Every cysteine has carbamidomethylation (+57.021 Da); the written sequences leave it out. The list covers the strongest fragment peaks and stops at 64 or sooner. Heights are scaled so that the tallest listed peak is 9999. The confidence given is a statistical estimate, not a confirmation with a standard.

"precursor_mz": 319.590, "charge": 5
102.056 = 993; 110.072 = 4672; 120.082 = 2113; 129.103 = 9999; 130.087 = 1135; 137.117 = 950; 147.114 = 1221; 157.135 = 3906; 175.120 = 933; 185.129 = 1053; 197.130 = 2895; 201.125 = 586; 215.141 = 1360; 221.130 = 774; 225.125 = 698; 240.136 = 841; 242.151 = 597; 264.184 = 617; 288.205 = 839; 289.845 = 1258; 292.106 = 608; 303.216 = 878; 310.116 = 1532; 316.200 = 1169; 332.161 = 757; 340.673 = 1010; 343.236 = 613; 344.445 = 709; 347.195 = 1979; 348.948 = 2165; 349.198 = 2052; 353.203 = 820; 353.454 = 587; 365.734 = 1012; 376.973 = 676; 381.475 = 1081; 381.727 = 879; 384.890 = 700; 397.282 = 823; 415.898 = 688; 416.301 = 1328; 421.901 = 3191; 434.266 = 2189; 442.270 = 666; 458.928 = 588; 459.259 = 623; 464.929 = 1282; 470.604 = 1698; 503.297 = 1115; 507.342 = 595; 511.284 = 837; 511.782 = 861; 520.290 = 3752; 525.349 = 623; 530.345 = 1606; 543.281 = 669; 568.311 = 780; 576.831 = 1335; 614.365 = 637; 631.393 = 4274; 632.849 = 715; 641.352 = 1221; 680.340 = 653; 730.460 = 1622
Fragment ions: {"y(1)": 147.114, "y(2)": 303.216, "y(3)": 416.301, "y(4)": 530.345, "y(5)": 631.393, "y(5) 2+": 316.200, "y(6)": 730.460, "y(6) 2+": 365.734, "y(7) 2+": 434.266, "y(7) 3+": 289.845, "y(9) 2+": 520.290, "y(9) 3+": 347.195, "y(10) 2+": 576.831, "y(10) 3+": 384.890, "y(11) 2+": 641.352, "y(12) 3+": 470.604, "b(2)": 185.129, "b(4)": 442.270, "y(1)-H2O": 129.103, "y(1)-NH3": 130.087, "y(5)-NH3": 614.365, "y(9)-H2O 2+": 511.284, "a(2)": 157.135, "int(VT)": 201.125, "int(GDH)": 310.116, "imm(E)": 102.056, "imm(H)": 110.072, "y(9)-H2O 2+ M+1": 511.782}
Match: AIKELGDHVTNLRK, 99%
Formula: C69H120N22O21
Intensity explained: 59%
Backbone bonds with an ion: 11 of 13
From protein: Ferritin heavy chain (FTH1, P02794)
Position in protein: 145-158
Order taken from the database: A1-I2, G6-D7

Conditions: The sample originates from Homo sapiens. Experimental condition: material: prostate tissue (FFPE radical prostatectomy); extract: whole cell protein extract, SAX fractionated; method: Super-SILAC spike-in reference, Q Exactive. Enzyme: trypsin. The fragments were produced by HCD.